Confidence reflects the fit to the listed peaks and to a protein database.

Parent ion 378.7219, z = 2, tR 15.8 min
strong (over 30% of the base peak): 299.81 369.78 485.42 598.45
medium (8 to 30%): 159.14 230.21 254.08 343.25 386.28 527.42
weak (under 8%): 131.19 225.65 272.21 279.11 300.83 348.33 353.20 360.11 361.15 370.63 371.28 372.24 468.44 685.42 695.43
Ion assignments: 131.19 a2, 159.14 b2, 230.21 y2, 254.08 b3-H2O, 272.21 b3, 299.81 y5 2+, 343.25 y6 2+ or a4, 369.78 p-H2O 2+, 371.28 b4, 372.24 b4 13C, 386.28 y3, 485.42 y4, 527.42 b5, 598.45 y5
What it could be:
- ASIVRPN (confidence 99%)
Mods: none; Calculated mass: 755.4290 Da; Error: +0.3 ppm; Matched intensity: 95%; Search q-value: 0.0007

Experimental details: The sample under study is from Verticillium longisporum. Supernatant proteins precipitated with TCA/acetone, separated by 12% SDS-PAGE, lanes cut into ten slices, in-gel trypsin digestion; C18 PepMap nano-LC with LTQ Velos Pro MS/MS; Proteome Discoverer Sequest/Mascot search, spectral counting. Conditions of this sample: strain: Vl43; material: culture supernatant (exoproteome); medium: simulated xylem medium; time: 4 days in test medium after 4 days pre-culture. The protease used was trypsin. Data were collected with CID fragmentation on LTQ Orbitrap Velos. Fragments were measured at unit resolution, so match them within 0.5 m/z.